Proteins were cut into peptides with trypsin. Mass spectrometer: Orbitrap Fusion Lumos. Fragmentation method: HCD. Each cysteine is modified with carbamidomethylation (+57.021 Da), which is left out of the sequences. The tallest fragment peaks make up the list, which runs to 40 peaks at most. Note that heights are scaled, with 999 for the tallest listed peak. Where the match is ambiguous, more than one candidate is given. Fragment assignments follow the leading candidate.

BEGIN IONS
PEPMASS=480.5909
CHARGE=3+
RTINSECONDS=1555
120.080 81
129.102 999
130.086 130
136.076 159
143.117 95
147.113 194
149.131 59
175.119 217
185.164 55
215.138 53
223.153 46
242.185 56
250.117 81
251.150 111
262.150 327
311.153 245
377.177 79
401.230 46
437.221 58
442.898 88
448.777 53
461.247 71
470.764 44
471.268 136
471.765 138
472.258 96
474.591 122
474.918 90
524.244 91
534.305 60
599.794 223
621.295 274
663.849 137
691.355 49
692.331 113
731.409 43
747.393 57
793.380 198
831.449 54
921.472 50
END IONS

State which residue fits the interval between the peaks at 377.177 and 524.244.
Gap 147.067: phenylalanine (F), residue mass 147.068.

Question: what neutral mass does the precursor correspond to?
First m/z − 1.00728, then × 3: 1438.751 Da.

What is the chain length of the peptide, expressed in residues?
Its length is 12 residues.

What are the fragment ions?
y1 at 175.119 | y2 at 262.150 | y3 at 377.177 | y4 at 524.244 | y5 at 621.295 | y5(2+) at 311.153 | y6 at 692.331 | y7 at 793.380 | y8 at 921.472 | y8(2+) at 461.247 | y10(2+) at 599.794 | y11(2+) at 663.849 | y11(3+) at 442.898 | b2 at 242.185 | b6-NH3 at 731.409 | b7-H2O(2+) at 401.230 | prec-H2O(3+) at 474.591 | prec-NH3(3+) at 474.918 | KNYK internal at 534.305 | Imm-F at 120.080 | Imm-Y at 136.076

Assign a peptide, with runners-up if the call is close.
IKNYKTAPFDSR [99%]